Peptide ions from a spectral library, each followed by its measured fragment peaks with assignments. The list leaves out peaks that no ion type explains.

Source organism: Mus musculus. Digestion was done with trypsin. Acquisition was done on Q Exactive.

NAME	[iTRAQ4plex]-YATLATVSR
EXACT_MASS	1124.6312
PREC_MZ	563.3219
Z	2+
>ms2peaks
112.087 : 4 = imm(R-NH3)
136.076 : 5 = imm(Y)
145.108 : 36 = cleaved tag
158.092 : 10 = y1-NH3
175.119 : 43 = y1
201.123 : 4 = int. TV
245.124 : 17 = y2-NH3
262.151 : 6 = y2
268.165 : 7 = int. ATL-H2O
280.178 : 10 = a1
286.176 : 4 = int. ATL
308.171 : 18 = b1
344.192 : 4 = y3-NH3
361.218 : 6 = y3
379.210 : 7 = b2
480.257 : 16 = b3
533.304 : 28 = y5
554.317 : 10 = prec-H2O^2+
565.347 : 4 = a4
575.331 : 7 = b4-H2O
593.342 : 13 = b4
646.388 : 25 = y6
664.379 : 17 = b5
729.423 : 4 = y7-H2O
747.433 : 46 = y7
765.429 : 7 = b6
800.462 : 9 = y8-H2O
818.473 : 100 = y8
ID confidence: 99%

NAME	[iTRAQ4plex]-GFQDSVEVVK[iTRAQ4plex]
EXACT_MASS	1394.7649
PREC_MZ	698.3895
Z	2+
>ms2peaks
101.071 : 9 = imm(Q)
120.081 : 7 = imm(F)
145.108 : 35 = cleaved tag
174.134 : 12 = a1
202.130 : 20 = b1
291.215 : 100 = y1
316.150 : 7 = int. SVE
321.205 : 12 = a2
349.198 : 22 = b2
390.283 : 51 = y2
449.262 : 12 = a3
477.258 : 30 = b3
489.352 : 28 = y3
592.285 : 54 = b4
618.393 : 22 = y4
661.306 : 15 = b5-H2O
679.318 : 31 = b5
689.382 : 10 = prec-H2O^2+
717.462 : 6 = y5
750.390 : 6 = a6
760.375 : 14 = b6-H2O
778.385 : 14 = b6
804.495 : 26 = y6
907.428 : 39 = b7
919.521 : 15 = y7
1006.498 : 15 = b8
ID confidence: 99%

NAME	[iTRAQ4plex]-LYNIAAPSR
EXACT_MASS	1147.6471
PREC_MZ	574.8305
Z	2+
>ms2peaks
136.076 : 23 = imm(Y)
145.108 : 44 = cleaved tag
158.092 : 6 = y1-NH3
175.119 : 29 = y1
185.092 : 5 = int. PS
228.134 : 5 = int. NI
230.197 : 18 = a1
245.124 : 6 = y2-NH3
258.193 : 28 = b1
278.113 : 9 = int. YN
299.171 : 12 = y6-NH3^2+
342.177 : 52 = y3-NH3
359.203 : 20 = y3
370.208 : 4 = int. NIAA
391.197 : 9 = int. YNI
413.214 : 11 = y4-NH3
421.258 : 8 = b2
430.241 : 18 = y4
462.234 : 5 = int. YNIA
501.278 : 50 = y5
507.305 : 9 = a3
535.300 : 47 = b3
566.317 : 4 = prec-NH3^2+
614.362 : 24 = y6
620.389 : 10 = a4
648.384 : 19 = b4
711.378 : 6 = y7-NH3
719.420 : 15 = b5
728.405 : 47 = y7
790.458 : 6 = b6
874.446 : 5 = y8-NH3
891.468 : 100 = y8
ID confidence: 99%

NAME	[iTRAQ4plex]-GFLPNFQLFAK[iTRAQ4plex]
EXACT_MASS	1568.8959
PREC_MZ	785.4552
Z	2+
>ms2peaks
120.081 : 9 = imm(F)
145.108 : 5 = cleaved tag
174.135 : 7 = a1
184.108 : 2 = int. PN-CO
202.131 : 41 = b1
212.103 : 19 = int. PN
234.124 : 2 = int. NF-CO
242.150 : 2 = int. QL
262.119 : 2 = int. NF
276.135 : 5 = int. FQ
291.215 : 35 = y1
321.205 : 44 = a2
349.200 : 100 = b2
359.172 : 16 = int. PNF
362.252 : 38 = y2
389.219 : 5 = int. FQL
390.178 : 4 = int. NFQ
434.289 : 45 = a3
462.284 : 52 = b3
487.231 : 19 = int. PNFQ
503.263 : 1 = int. NFQL
509.321 : 36 = y3
600.315 : 9 = int. PNFQL
622.406 : 21 = y4
673.381 : 8 = b5
733.439 : 6 = y5-NH3
747.383 : 3 = int. PNFQLF
750.465 : 7 = y5
792.455 : 3 = a6
820.451 : 4 = b6
897.534 : 8 = y6
948.508 : 5 = b7
1011.577 : 5 = y7
1061.593 : 2 = b8
1091.605 : 3 = y8-NH3
1108.629 : 27 = y8
1221.715 : 2 = y9
ID confidence: 99%